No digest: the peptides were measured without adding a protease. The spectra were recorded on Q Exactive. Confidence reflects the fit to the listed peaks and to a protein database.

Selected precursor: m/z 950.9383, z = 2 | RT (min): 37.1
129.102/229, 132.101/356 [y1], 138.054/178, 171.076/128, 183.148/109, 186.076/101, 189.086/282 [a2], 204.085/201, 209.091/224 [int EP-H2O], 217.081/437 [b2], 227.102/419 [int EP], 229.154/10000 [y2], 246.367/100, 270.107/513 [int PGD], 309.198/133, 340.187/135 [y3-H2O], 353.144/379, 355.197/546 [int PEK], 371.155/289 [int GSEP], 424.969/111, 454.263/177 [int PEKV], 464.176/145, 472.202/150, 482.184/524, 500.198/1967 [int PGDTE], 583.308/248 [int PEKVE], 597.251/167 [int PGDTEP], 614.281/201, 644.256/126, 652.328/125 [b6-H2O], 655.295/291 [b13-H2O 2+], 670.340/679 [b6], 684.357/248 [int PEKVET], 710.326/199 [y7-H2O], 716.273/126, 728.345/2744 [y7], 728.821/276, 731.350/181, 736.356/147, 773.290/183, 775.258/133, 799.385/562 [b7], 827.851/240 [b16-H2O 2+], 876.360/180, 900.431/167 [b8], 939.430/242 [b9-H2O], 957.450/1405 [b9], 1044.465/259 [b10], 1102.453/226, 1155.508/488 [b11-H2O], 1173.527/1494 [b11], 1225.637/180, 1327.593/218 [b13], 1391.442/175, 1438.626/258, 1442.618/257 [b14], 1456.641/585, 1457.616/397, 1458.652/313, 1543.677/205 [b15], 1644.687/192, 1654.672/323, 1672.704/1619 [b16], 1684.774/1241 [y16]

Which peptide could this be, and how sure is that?
#1 SEPEKVETGSEPGDTEPL [very high, 99%]

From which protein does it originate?
Hypoxia up-regulated protein 1 (HYOU1, Q9Y4L1, Homo sapiens), residues 955 to 972.

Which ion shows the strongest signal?
The peak at m/z 229.154 is the ion y2, which here means the last 2 residues (PL), charge 1+.